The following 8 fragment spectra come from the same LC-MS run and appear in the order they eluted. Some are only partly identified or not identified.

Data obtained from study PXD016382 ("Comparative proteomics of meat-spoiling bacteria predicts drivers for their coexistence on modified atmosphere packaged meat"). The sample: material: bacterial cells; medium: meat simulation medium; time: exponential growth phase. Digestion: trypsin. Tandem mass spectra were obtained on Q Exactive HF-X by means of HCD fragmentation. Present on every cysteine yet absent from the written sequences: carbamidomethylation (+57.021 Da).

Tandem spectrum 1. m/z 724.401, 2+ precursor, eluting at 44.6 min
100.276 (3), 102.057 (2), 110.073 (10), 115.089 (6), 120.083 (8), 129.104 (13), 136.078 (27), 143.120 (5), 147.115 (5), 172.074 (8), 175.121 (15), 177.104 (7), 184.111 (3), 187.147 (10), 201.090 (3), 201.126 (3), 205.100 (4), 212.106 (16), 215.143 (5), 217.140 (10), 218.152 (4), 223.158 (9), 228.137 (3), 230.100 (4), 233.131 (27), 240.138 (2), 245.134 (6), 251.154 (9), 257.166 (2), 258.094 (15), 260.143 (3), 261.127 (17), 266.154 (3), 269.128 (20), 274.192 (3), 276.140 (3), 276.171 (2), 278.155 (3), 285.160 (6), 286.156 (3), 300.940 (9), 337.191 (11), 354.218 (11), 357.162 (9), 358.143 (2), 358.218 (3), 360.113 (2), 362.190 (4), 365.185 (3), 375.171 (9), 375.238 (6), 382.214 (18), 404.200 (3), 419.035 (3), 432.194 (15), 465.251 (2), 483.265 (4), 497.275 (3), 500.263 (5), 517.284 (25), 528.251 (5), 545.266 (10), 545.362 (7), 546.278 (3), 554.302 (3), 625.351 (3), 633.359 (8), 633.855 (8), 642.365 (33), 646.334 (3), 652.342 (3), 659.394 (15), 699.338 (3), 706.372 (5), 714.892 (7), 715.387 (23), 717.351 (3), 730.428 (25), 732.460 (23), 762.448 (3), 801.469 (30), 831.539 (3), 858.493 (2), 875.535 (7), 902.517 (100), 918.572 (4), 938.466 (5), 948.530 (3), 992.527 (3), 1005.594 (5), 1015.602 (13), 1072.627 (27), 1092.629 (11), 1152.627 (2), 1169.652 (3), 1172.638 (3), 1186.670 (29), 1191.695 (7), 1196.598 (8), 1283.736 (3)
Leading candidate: YPNGITAANGLTVR as its M+1 isotope
ID confidence: 90%
Calculated mass: 1445.7627 Da; Order not fixed by the main ion series: N9-L11
Peak assignments: 175.121 is y1; 274.192 is y2; 375.238 is y3; 659.394 is y6; 730.428 is y7; 801.469 is y8; 902.517 is y9; 1015.602 is y10; 1072.627 is y11; 1186.670 is y12; 1283.736 is y13; 642.365 is y13++; 261.127 is b2; 375.171 is b3; 432.194 is b4; 646.334 is b6; 257.166 is y2-NH3; 358.218 is y3-NH3; 1169.652 is y12-NH3; 633.359 is y13-H2O++; 633.855 is y13-NH3++; 357.162 is b3-H2O; 358.143 is b3-NH3; 528.251 is b5-NH3; 233.131 is a2; 404.200 is a4; 714.892 is prec-H2O++; 715.387 is prec-NH3++; 172.074 is int(NG); 184.111 is int(PN-CO); 187.147 is int(IT-CO); 201.126 is int(TV); 212.106 is int(PN); 215.143 is int(IT); 269.128 is int(PNG); 285.160 is int(NGI); 382.214 is int(PNGI); 483.265 is int(PNGIT); 554.302 is int(PNGITA); 136.078 is immonium Y

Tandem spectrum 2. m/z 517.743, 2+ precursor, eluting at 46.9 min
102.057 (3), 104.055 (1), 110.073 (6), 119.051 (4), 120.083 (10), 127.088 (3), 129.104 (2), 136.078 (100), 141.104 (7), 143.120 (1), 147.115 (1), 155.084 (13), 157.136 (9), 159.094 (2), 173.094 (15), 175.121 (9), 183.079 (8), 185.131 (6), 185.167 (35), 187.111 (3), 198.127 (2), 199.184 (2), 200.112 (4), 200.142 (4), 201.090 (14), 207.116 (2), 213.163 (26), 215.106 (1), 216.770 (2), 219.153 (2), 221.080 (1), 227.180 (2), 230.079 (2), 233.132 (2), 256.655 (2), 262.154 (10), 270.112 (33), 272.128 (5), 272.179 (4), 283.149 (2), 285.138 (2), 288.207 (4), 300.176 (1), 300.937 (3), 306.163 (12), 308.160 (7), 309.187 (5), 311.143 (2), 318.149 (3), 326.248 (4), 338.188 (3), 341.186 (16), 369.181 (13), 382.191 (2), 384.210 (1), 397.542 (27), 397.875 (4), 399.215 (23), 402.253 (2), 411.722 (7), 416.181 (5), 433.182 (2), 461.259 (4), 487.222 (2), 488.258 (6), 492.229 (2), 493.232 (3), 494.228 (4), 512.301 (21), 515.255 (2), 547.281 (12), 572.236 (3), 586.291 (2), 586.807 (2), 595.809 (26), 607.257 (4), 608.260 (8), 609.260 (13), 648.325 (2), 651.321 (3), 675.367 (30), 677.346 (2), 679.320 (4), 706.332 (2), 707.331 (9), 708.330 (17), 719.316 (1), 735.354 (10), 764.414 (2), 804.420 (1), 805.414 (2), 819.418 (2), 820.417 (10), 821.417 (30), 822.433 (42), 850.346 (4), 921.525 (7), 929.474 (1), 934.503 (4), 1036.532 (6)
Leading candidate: no peptide assigned

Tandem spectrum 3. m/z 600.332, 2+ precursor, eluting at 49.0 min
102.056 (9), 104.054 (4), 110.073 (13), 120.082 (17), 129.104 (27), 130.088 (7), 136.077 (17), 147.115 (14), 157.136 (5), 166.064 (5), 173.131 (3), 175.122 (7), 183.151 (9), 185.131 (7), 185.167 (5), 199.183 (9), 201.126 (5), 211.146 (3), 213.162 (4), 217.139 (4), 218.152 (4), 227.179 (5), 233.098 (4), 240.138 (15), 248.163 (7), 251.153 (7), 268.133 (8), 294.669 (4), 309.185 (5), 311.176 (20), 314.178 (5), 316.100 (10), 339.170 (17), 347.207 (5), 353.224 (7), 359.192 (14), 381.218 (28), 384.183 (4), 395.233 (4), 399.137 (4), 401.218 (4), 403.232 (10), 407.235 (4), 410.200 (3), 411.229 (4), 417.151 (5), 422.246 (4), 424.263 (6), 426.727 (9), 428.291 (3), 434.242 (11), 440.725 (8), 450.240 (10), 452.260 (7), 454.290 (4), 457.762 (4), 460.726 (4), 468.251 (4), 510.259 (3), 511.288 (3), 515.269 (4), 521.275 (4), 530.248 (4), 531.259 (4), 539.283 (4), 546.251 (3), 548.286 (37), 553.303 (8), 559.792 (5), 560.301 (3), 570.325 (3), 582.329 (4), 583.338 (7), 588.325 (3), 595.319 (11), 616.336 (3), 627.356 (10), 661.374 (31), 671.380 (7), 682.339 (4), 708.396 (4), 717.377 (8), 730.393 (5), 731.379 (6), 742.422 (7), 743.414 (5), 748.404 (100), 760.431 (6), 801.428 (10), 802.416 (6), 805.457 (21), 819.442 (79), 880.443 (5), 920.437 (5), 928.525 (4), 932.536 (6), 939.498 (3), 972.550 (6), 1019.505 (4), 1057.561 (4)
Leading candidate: unknown

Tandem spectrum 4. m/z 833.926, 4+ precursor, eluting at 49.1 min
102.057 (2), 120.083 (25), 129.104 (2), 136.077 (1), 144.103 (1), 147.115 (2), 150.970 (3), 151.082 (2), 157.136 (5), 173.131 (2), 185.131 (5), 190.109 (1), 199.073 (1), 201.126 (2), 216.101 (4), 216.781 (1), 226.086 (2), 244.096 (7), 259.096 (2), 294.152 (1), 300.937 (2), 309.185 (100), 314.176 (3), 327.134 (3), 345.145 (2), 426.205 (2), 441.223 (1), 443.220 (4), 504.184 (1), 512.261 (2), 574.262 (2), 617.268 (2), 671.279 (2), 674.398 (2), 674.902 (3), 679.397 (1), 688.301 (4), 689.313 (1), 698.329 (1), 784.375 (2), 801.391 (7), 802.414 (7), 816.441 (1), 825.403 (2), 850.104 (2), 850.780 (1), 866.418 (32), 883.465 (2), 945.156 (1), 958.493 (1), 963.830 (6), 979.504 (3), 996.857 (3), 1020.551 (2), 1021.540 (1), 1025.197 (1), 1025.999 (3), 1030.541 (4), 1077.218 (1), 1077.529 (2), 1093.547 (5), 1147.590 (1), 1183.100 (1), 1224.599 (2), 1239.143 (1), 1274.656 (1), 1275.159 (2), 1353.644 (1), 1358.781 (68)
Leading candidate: NETVGNAVALANKPNFDRYWETYPHGQLK
ID confidence: 90%
Calculated mass: 3331.6374 Da; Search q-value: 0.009; Order not fixed by the main ion series: N1-E2, G5-V8, L10-K13, P14-Y23, P24-L28
Peak assignments: 147.115 is y1; 679.397 is y6; 1025.999 is y16++; 1239.143 is y20++; 1274.656 is y21++; 850.104 is y21+++; 963.830 is y25+++; 996.857 is y26+++; 1030.541 is y27+++; 244.096 is b2; 345.145 is b3; 129.104 is y1-H2O; 226.086 is b2-H2O; 327.134 is b3-H2O; 426.205 is b4-H2O; 216.101 is a2; 102.057 is immonium E; 120.083 is immonium F; 136.077 is immonium Y; 1275.159 is y21++ isotope
Probable co-eluting peptide: AIEEMNIPAGEAFM[Oxidation]K, 2+, precursor 833.91. Ions: 185.131 is b2; 294.152 is y2; 314.176 is b3; 441.223 is y3; 443.220 is b4; 512.261 is y4; 574.262 is b5; 688.301 is b6; 698.329 is y6; 801.391 is b7; 866.418 is y8; 979.504 is y9; 1093.547 is y10

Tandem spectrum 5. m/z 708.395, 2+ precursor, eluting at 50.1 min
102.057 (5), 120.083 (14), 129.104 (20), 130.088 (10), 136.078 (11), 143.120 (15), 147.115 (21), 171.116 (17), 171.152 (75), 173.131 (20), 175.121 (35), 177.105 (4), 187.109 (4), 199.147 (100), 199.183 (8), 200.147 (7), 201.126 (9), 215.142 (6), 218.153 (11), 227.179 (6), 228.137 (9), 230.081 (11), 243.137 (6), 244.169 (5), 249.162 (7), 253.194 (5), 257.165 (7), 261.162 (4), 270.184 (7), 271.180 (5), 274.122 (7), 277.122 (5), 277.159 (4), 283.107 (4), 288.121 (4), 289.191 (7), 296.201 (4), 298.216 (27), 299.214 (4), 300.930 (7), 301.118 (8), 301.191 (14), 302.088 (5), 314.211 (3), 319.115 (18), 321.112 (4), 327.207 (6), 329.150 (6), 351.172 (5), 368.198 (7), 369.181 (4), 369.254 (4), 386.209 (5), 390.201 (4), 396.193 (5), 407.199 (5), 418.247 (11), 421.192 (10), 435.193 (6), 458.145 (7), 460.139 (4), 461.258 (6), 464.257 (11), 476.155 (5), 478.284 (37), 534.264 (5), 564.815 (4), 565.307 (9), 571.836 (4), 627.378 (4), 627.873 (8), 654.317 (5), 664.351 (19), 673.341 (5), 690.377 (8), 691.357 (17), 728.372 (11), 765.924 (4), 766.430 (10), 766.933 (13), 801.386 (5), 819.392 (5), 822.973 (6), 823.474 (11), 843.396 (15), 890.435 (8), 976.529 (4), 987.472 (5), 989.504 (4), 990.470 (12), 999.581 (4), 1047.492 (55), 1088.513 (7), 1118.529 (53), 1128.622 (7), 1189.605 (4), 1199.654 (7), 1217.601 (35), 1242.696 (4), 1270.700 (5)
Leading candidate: no confident match

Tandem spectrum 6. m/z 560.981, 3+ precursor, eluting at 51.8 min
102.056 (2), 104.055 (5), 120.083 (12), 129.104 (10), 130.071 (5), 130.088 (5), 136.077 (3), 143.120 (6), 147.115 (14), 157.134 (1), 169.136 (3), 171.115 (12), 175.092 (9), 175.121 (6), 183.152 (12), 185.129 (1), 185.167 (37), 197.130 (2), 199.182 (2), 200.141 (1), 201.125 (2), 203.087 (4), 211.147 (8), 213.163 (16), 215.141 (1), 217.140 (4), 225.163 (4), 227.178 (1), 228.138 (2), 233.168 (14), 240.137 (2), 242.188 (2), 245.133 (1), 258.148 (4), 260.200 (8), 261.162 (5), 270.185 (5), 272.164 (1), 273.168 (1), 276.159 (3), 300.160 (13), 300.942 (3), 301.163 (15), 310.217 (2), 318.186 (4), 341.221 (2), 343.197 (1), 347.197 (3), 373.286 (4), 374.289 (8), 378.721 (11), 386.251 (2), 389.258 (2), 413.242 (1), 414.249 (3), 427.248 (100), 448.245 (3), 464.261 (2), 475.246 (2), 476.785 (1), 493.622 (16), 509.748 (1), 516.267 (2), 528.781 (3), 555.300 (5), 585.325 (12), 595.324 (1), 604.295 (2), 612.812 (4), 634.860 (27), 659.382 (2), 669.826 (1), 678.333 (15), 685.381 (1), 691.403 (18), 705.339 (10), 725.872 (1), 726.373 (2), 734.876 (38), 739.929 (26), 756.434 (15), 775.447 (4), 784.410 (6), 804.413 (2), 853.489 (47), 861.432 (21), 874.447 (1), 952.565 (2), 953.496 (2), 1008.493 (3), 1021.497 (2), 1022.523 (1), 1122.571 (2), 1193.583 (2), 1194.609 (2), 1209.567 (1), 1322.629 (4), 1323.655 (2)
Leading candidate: MAPLVLELERQPER
ID confidence: 98%
Calculated mass: 1679.9029 Da; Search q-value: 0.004; Order not fixed by the main ion series: L8-E9, R10-E13
Peak assignments: 175.121 is y1; 685.381 is y5; 343.197 is y5++; 464.261 is y7++; 528.781 is y8++; 585.325 is y9++; 634.860 is y10++; 691.403 is y11++; 739.929 is y12++; 493.622 is y12+++; 775.447 is y13++; 203.087 is b2; 175.092 is a2; 102.056 is immonium E; 104.055 is immonium M
Probable co-eluting peptide: GLVPPEELIR, 2+, precursor 561.84. Ions: 171.115 is b2; 270.185 is b3; 659.382 is y5; 756.434 is y6; 853.489 is y7

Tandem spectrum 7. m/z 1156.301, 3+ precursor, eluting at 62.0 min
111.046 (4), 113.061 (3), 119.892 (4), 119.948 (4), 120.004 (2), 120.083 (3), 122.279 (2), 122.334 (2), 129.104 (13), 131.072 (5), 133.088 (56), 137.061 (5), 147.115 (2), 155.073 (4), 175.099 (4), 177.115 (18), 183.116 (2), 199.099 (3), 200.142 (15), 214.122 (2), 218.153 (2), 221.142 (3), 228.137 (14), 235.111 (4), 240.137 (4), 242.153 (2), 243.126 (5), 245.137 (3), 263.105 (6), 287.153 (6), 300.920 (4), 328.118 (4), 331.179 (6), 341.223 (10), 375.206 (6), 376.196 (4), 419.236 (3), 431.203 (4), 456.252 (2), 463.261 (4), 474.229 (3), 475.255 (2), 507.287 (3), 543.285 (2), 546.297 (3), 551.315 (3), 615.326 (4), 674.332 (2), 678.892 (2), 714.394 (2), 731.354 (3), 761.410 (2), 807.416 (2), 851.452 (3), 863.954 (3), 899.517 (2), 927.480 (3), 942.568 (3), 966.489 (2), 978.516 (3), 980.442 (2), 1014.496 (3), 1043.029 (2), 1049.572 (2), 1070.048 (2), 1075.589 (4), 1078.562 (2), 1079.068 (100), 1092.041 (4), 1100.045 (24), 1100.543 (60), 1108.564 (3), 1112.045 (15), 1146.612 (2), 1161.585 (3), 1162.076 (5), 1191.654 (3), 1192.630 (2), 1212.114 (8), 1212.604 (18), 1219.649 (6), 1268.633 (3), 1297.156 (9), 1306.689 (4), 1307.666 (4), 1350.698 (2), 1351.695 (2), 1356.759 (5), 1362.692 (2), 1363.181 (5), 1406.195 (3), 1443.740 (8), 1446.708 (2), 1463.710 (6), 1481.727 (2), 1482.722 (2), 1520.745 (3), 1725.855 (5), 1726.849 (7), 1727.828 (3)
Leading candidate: not identified

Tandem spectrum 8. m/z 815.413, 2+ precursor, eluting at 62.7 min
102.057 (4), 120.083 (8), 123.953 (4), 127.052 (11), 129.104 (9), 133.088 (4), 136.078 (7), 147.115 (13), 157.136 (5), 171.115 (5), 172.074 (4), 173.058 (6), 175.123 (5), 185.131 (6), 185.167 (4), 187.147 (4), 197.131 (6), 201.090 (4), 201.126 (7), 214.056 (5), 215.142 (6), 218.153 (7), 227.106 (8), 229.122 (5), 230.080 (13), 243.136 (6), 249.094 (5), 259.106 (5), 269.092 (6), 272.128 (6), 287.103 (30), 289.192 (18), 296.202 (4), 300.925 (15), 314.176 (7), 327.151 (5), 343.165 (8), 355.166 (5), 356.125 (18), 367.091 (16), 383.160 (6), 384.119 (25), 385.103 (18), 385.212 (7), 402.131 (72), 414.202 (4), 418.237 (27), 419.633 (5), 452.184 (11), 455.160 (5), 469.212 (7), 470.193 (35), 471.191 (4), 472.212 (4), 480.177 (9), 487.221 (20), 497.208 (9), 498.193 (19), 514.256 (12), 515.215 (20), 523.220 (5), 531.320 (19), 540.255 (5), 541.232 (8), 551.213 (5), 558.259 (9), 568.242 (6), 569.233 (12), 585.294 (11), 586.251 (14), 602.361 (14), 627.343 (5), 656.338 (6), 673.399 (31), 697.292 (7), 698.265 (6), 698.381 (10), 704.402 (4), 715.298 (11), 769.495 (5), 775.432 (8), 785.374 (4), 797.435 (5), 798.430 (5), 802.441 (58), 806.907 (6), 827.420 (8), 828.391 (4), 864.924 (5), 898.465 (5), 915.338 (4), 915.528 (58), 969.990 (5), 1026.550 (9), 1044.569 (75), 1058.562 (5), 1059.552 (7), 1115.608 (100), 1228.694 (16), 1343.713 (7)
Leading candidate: DGNDLAEIEAAIEAAK
ID confidence: 99%
Calculated mass: 1628.7893 Da; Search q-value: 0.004; Order not fixed by the main ion series: D1-G2
Peak assignments: 147.115 is y1; 218.153 is y2; 289.192 is y3; 418.237 is y4; 531.320 is y5; 602.361 is y6; 673.399 is y7; 802.441 is y8; 915.528 is y9; 1044.569 is y10; 1115.608 is y11; 1228.694 is y12; 1343.713 is y13; 173.058 is b2; 287.103 is b3; 402.131 is b4; 515.215 is b5; 586.251 is b6; 715.298 is b7; 828.391 is b8; 129.104 is y1-H2O; 201.126 is y2-NH3; 269.092 is b3-H2O; 384.119 is b4-H2O; 385.103 is b4-NH3; 497.208 is b5-H2O; 498.193 is b5-NH3; 568.242 is b6-H2O; 569.233 is b6-NH3; 697.292 is b7-H2O; 698.265 is b7-NH3; 259.106 is a3; 487.221 is a5; 558.259 is a6; 806.907 is prec-NH3++; 157.136 is int(LA-CO); 172.074 is int(GN); 185.131 is int(LA); 201.090 is int(AE); 215.142 is int(EI-CO); 229.122 is int(DL); 230.080 is int(ND); 243.136 is int(EI); 272.128 is int(EAA); 314.176 is int(LAE); 343.165 is int(NDL); 385.212 is int(IEAA); 414.202 is int(NDLA); 102.057 is immonium E